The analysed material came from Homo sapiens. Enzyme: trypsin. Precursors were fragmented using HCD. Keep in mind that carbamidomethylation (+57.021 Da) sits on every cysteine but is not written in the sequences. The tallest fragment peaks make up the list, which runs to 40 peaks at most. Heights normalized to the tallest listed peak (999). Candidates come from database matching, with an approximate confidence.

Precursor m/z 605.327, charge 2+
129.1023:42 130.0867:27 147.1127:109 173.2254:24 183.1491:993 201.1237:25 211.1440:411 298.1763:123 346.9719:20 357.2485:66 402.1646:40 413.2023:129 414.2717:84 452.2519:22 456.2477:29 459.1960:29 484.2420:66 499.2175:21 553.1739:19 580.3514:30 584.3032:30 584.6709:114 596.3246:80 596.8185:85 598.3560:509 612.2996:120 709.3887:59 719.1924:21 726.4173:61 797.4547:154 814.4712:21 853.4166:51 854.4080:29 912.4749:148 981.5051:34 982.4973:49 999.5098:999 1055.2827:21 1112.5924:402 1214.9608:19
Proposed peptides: {"PLSN(deam)AQPSGPLK": 0.99}
Modifications: deamidation on N4
Elemental formula: C53H88N14O18
Explained intensity: 92%
Backbone bonds with an ion: 9 of 11
Source protein: Myosin light chain kinase, smooth muscle (MYLK, Q15746)
Position in protein: 1013-1024
Species: Homo sapiens
Matched peaks:
999.51  y10
183.15  a2
598.36  y6
211.14  b2
1112.59  y11
797.45  y8
912.47  y9
413.20  b4
298.18  b3
612.30  b6
147.11  y1
596.82  p-NH3^2
414.27  y4
596.32  p-H2O^2
357.25  y3
484.24  b5
726.42  y7
709.39  y7-NH3
129.10  y1-H2O
402.16  int(SN(deam)AQ)
981.51  y10-H2O
580.35  y6-H2O
584.30  a6
456.25  a5
130.09  y1-NH3
201.12  int(LS)
452.25  int(PSGPL)